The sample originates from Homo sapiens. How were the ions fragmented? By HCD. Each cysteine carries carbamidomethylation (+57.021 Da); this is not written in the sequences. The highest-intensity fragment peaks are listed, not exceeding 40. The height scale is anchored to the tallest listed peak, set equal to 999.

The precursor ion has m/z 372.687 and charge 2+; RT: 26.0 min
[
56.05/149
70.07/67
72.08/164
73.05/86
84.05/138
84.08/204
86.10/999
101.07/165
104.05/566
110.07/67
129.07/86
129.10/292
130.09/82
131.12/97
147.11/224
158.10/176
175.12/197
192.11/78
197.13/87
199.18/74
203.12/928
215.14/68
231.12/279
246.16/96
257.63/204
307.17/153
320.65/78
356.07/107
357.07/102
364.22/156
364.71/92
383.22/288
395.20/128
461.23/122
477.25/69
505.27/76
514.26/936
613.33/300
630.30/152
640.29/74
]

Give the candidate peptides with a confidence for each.
MVMHAR
Conf.: 98%
Not ruled out: -

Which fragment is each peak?
175.12: y1; 246.16: y2; 383.22: y3; 514.26: y4; 257.63: y4++; 307.17: y5++; 231.12: b2; 203.12: a2; 72.08: Imm-V; 104.05: Imm-M; 110.07: Imm-H

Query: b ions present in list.
b2.